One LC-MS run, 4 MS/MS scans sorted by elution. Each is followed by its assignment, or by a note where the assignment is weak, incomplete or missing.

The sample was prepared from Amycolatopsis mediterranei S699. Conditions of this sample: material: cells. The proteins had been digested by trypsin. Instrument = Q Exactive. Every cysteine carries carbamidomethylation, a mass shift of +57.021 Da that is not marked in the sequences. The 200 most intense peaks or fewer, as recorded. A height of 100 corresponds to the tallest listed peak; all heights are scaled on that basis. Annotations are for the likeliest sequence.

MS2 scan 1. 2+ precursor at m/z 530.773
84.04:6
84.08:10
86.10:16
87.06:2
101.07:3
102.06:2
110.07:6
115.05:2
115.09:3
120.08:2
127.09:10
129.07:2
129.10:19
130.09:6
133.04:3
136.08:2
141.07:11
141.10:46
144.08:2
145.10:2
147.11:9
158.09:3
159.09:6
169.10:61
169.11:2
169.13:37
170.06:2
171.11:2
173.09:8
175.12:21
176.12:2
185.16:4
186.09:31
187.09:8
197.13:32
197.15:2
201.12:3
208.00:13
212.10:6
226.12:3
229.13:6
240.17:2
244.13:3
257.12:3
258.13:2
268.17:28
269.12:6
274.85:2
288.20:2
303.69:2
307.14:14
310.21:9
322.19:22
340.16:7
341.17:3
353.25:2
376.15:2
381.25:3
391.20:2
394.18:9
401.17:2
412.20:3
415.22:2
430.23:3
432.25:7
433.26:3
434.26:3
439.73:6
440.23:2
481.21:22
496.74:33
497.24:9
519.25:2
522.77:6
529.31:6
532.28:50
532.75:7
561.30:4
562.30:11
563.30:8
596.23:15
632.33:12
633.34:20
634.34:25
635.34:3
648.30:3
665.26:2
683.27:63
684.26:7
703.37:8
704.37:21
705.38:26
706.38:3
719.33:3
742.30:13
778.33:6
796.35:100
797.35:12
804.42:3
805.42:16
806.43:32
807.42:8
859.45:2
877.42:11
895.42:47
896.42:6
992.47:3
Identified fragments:
y1 +R	175.12
y4 +ASV	432.25
y5 +E	561.30
y6 +A	632.33
y7 +A	703.37
y8 +T	804.42
b2 +GG	115.05
b3 +A	186.09
b4 +A	257.12
b5-H2O	340.16
a2	87.06
a3	158.09
a4	229.13
Imm-E-H2O	84.04
Imm-E	102.06
y1 isotope	176.12
b3 isotope	187.09
b5-H2O isotope	341.17
y4 isotope	433.26
Interpretation: GGAATAAEASVR, probability 0.90
Chemical formula: C42H73N15O17; Theoretical neutral mass: 1059.5309 Da; Backbone bonds with an ion: 8 of 11; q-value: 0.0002

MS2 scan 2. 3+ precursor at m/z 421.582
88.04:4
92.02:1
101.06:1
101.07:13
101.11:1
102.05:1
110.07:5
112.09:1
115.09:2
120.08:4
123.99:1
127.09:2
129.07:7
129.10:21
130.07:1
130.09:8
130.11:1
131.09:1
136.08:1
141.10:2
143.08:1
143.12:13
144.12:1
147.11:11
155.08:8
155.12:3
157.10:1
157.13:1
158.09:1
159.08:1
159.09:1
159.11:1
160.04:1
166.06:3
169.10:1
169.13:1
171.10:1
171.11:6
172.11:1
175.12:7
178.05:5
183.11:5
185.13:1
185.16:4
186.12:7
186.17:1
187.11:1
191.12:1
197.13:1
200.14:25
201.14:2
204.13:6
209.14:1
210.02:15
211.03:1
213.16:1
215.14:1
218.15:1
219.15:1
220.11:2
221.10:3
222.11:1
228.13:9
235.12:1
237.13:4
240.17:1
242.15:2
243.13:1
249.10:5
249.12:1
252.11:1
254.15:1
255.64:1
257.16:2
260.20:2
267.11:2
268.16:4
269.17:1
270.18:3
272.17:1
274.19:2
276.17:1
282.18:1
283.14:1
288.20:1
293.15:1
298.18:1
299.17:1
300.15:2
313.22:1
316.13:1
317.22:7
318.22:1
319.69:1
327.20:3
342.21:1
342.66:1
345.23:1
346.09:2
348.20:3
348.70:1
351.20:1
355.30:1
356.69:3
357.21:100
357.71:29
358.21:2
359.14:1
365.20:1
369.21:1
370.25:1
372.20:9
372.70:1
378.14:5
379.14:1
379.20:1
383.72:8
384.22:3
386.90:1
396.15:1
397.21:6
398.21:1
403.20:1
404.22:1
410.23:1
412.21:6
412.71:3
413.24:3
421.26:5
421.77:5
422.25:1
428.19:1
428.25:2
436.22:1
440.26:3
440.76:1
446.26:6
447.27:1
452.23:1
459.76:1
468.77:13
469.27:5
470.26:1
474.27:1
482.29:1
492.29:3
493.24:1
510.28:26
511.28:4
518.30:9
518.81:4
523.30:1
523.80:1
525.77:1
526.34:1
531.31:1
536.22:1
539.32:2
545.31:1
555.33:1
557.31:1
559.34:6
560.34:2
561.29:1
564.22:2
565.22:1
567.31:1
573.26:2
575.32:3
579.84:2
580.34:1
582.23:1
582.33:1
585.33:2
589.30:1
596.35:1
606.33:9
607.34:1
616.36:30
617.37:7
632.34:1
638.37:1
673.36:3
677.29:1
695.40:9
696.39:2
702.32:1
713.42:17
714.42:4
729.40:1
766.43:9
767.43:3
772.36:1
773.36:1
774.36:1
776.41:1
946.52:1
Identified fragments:
y1 +R	175.12
y2 +T	276.17
y4 +PH	510.28
y4++	255.64
y5 +K	638.37
y5++	319.69
y6 +G	695.40
y6++	348.20
y7 +A	766.43
y7++	383.72
y8++ +I	440.26
y9++ +G	468.77
y10++ +V	518.30
b2 +NL	228.13
b3 +V	327.20
y1-NH3	158.09
y4-NH3	493.24
y9-H2O++	459.76
a2	200.14
internal-GIA	242.15
internal-AGK	257.16
internal-LVG	270.18
internal-GIAG	299.17
internal-IAGK	370.25
Imm-K	101.11
Imm-H	110.07
Imm-R-NH3	112.09
a2 isotope	201.14
y6++ isotope	348.70
y7++ isotope	384.22
y8++ isotope	440.76
y9++ isotope	469.27
y4 isotope	511.28
y10++ isotope	518.81
y6 isotope	696.39
y7 isotope	767.43
Interpretation: NLVGIAGKPHTR, probability 0.99
Chemical formula: C55H95N19O15; Theoretical neutral mass: 1261.7255 Da; Backbone bonds with an ion: 9 of 11; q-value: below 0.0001

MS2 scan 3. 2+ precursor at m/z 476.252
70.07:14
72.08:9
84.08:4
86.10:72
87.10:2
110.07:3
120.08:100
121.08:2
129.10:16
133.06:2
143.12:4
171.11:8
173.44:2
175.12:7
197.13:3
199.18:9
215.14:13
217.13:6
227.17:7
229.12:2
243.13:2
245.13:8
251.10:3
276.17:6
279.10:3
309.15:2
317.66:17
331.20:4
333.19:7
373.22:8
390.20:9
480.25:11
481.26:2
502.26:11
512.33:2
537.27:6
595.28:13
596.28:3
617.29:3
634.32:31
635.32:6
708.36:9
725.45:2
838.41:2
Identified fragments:
y1 +N	133.06
y3 +KE	390.20
y4 +F	537.27
y5 +P	634.32
y5++	317.66
y7 +GF	838.41
b2 +LG	171.11
y5-NH3	617.29
y5-NH3++	309.15
a2	143.12
internal-FP-CO	217.13
internal-FP	245.13
internal-FK	276.17
internal-PFK	373.22
internal-PFKE	502.26
Imm-P	70.07
Imm-K-NH3	84.08
Imm-L/I	86.10
Imm-F	120.08
Imm-L/I isotope	87.10
Imm-F isotope	121.08
y5 isotope	635.32
Interpretation: LGFPFKEN, probability 0.99
Chemical formula: C46H66N10O12; Theoretical neutral mass: 950.4862 Da; Backbone bonds with an ion: 6 of 7; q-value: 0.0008

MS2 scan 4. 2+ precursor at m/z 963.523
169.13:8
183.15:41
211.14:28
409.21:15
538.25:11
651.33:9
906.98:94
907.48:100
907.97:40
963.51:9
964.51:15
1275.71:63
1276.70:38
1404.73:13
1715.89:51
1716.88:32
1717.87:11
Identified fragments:
y12	1275.71
y13 +E	1404.73
y16 +PVD	1715.89
y17++ +P	906.98
b2 +LP	211.14
b6	651.33
a2	183.15
internal-PPVD	409.21
internal-PPVDE	538.25
y17++ isotope	907.48
y16 isotope	1716.88
Interpretation: LPPVDEPTLQAAAAYLTR, probability 0.60